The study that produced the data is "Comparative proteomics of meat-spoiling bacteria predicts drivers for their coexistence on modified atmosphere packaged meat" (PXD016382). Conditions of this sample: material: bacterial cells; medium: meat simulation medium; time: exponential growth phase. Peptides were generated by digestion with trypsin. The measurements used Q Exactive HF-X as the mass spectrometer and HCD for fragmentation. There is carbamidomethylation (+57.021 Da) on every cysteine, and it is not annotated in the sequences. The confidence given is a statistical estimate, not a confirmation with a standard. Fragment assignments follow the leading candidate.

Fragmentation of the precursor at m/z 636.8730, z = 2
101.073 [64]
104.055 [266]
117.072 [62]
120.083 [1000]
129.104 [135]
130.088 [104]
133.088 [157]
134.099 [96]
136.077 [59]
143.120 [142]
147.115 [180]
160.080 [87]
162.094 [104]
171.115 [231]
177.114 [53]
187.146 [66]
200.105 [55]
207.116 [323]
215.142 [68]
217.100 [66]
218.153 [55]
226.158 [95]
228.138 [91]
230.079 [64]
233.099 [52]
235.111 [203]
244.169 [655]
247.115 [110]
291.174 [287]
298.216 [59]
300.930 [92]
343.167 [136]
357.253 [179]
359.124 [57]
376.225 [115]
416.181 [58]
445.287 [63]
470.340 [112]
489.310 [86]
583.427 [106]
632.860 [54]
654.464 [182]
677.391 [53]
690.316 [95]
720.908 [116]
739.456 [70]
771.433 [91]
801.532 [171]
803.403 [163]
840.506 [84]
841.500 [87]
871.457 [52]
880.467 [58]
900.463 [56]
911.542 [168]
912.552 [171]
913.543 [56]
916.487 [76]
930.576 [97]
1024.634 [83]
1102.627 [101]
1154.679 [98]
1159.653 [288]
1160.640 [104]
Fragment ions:
y1	147.12
y2	244.17
y3	357.25
y4	470.34
y5	583.43
y6	654.46
y7	801.53
y8	930.58
y10	1102.63
y11	1159.65
b2	171.12
b3	228.14
b4	343.17
b7	690.32
b8	803.40
b9	916.49
y1-H2O	129.10
y1-NH3	130.09
y2-H2O	226.16
y8-NH3	913.54
a2	143.12
GGD internal	230.08
AIL internal	298.22
GGDE internal	359.12
FAIL internal	445.29
imm F	120.08
Hits: {"LGGDEFAILLPK": "almost certain"}
Monoisotopic mass: 1271.7125 Da; Mass error: +14.8 ppm; Matched intensity: 54%
Probably co-isolated: FSMTSAQEIATHILGTAK (3+), giving y2 218.15, b2 235.11, y4 376.23, y5 489.31, y7 739.46, y8 840.51, y9 911.54, y10 1024.63